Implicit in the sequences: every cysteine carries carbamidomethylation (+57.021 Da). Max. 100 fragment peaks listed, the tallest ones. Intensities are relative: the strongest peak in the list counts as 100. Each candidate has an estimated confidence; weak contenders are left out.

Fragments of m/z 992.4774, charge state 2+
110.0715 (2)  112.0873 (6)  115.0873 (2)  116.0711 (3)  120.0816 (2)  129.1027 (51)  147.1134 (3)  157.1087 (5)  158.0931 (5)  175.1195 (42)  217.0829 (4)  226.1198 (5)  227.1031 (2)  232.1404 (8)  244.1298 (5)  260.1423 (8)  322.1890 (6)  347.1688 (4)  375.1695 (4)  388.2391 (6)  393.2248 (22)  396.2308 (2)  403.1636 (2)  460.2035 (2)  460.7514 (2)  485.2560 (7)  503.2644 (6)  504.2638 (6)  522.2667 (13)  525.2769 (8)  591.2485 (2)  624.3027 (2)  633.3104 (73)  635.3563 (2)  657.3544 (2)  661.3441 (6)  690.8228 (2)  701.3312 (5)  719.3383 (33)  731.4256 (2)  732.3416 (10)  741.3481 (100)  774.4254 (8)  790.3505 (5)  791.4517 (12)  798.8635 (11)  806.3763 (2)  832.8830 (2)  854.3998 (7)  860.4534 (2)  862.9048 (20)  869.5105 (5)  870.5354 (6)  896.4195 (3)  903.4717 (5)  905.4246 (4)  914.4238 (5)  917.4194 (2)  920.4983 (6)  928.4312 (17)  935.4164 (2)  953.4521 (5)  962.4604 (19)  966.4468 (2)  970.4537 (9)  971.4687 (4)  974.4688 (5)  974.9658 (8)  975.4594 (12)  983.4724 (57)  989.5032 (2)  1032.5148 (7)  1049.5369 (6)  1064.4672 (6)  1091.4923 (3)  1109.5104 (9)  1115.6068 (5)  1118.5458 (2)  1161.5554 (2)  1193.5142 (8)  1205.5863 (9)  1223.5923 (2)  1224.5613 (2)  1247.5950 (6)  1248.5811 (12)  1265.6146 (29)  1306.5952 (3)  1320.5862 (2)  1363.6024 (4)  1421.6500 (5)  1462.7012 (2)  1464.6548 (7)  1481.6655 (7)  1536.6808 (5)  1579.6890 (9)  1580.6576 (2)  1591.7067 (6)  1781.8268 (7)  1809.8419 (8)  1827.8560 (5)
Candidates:
1. KMKDTDSEEEIREAFR: 99%
Modifications: none; Formula: C82H134N24O31S; Calculated mass: 1982.9368 Da; Mass error: +1.8 ppm; Explained intensity: 74%; Backbone bonds with an ion: 15 of 15; Observed mass: 1982.940 Da; Order not shown by the fragments: none
Matched peaks: 741.3481 -> y(12) 2+ | 633.3104 -> y(10) 2+ | 983.4724 -> prec-H2O 2+ | 175.1195 -> y(1) | 719.3383 -> b(6) | 1265.6146 -> y(10) | 393.2248 -> y(3) | 862.9048 -> y(14) 2+ | 928.4312 -> y(15) 2+ | 522.2667 -> y(4) | 791.4517 -> y(6) | 1248.5811 -> y(10)-NH3 | 798.8635 -> y(13) 2+ | 732.3416 -> y(12)-H2O 2+ | 1579.6890 -> y(13)-NH3 | 260.1423 -> b(2) | 525.2769 -> y(8) 2+ | 774.4254 -> y(6)-NH3 | 1193.5142 -> b(10) | 1809.8419 -> b(15) | 1464.6548 -> y(12)-NH3 | 485.2560 -> b(4)-H2O | 1032.5148 -> y(8)-NH3 | 1481.6655 -> y(12) | 854.3998 -> y(14)-NH3 2+ | 388.2391 -> b(3) | 920.4983 -> y(7) | 1064.4672 -> b(9) | 112.0873 -> imm. R-NH3 | 661.3441 -> y(5)-NH3 | 504.2638 -> y(4)-H2O | 1049.5369 -> y(8) | 503.2644 -> b(4) | 322.1890 -> y(2) | 1591.7067 -> b(13) | 1247.5950 -> y(10)-H2O | 244.1298 -> int KD | 701.3312 -> b(6)-H2O | 158.0931 -> y(1)-NH3 | 157.1087 -> y(1)-H2O | 790.3505 -> y(13)-NH3 2+ | 903.4717 -> y(7)-NH3 | 905.4246 -> b(15) 2+ | 375.1695 -> int MKD | 217.0829 -> int DT | 1363.6024 -> y(11)-NH3 | 1306.5952 -> b(11) | 896.4195 -> b(15)-H2O 2+ | 935.4164 -> b(8) | 1462.7012 -> b(12) | 120.0816 -> imm. F | 1161.5554 -> y(9)-NH3 | 624.3027 -> y(10)-H2O 2+ | 460.2035 -> int KDTD | 806.3763 -> b(7) | 917.4194 -> b(8)-H2O | 690.8228 -> y(11) 2+

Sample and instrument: Source organism: Homo sapiens. Experimental condition: strain: SW480; material: cells; extract: cytoplasmic fraction; treatment: KP772; method: shotgun LC-MS/MS, Q Exactive. The peptides result from digestion with trypsin. Note that fragmentation was by HCD.